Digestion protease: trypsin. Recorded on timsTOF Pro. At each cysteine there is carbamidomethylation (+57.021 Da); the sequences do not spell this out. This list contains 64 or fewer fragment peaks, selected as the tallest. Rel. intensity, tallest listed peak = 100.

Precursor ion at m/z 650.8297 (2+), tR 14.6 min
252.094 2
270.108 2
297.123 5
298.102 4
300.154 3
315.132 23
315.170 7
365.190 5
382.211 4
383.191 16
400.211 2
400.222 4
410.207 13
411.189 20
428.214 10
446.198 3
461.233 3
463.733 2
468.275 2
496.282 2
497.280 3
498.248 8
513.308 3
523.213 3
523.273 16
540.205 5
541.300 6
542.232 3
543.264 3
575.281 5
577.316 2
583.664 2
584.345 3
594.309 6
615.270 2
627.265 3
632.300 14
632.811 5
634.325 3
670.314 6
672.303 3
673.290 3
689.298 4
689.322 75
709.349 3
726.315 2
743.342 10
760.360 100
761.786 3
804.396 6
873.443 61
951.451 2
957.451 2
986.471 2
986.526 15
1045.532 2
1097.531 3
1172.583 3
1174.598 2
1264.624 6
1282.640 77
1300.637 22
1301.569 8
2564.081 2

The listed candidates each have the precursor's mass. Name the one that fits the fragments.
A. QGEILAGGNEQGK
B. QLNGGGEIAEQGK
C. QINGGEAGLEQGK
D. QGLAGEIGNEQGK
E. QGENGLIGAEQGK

A; QGEILAGGNEQGK.

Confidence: firm, 99%
Annotated peaks:
297.123,b3-H2O
298.102,b3-NH3
300.154,internal GEI
315.132,b3
315.170,y3-NH3
400.222,a4
410.207,b4-H2O
411.189,b4-NH3
428.214,b4
461.233,y4
541.300,b5
575.281,y5
615.270,y6-NH3
632.300,y6
672.303,y7-NH3
689.322,y7
709.349,b8-NH3
743.342,y8-NH3
760.360,y8
873.443,y9
951.451,b10-H2O
986.526,y10
1097.531,b11
1172.583,y12